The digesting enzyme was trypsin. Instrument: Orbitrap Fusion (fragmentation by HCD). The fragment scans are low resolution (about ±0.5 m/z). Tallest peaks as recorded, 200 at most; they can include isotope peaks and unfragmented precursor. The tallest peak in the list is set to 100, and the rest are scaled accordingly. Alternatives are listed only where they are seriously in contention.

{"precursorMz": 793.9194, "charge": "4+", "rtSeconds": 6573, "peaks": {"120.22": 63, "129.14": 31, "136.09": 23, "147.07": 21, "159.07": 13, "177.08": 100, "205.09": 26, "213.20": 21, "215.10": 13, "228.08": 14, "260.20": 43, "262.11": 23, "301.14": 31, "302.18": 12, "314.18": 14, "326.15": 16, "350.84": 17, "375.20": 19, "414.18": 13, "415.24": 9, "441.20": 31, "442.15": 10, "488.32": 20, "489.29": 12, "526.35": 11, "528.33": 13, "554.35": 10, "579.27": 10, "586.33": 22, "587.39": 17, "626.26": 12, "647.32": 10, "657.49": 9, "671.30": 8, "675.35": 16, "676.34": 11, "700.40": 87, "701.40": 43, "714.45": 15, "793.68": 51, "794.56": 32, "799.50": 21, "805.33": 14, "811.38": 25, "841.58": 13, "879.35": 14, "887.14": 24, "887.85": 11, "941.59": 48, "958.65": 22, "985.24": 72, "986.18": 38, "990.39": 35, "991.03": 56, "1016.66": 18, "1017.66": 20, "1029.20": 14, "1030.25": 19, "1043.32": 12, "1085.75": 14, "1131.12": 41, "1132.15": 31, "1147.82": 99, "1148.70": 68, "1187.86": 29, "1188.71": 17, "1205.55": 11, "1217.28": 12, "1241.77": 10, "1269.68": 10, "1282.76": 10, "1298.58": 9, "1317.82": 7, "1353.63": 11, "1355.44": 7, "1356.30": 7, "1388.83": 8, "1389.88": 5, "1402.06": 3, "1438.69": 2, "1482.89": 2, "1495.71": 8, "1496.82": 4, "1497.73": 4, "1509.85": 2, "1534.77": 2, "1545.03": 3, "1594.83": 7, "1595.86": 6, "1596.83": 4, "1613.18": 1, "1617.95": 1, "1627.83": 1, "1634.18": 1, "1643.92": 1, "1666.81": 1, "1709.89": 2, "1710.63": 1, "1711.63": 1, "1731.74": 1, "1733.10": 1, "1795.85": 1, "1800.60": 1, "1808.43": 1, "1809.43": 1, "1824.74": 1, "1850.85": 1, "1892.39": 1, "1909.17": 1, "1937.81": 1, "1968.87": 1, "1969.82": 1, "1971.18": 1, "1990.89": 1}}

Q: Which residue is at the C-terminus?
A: Lysine, symbol K.

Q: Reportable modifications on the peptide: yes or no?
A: No modification to report.

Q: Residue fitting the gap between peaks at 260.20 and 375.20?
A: The match is aspartate (D): gap 115.00, residue mass 115.03.

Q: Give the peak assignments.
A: 147.07 y1; 260.20 y2; 375.20 y3; 488.32 y4; 700.40 y6; 350.84 y6++; 799.50 y7; 1269.68 y11; 985.24 y17++; 1147.82 y20++; 811.38 y21+++; 941.59 y24+++; 990.39 y25+++; 205.09 b2; 579.27 b5; 879.35 b7; 1131.12 b19++; 1187.86 b20++; 129.14 y1-H2O; 177.08 a2; 714.45 a6; 887.14 y15++ or b15-H2O++; 120.22 Imm-F; 136.09 Imm-Y; 701.40 y6 13C

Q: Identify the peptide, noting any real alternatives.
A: GFFNIYHPLDPVAYRLEPMIVPDLDLK
Posterior probability: 0.99

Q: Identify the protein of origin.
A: SEC23-interacting protein (SEC23IP, Q9Y6Y8), residues 816 to 842.

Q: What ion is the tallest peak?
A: m/z 177.08 is due to a2, that is, the first 2 residues (GF), charge 1+, minus CO.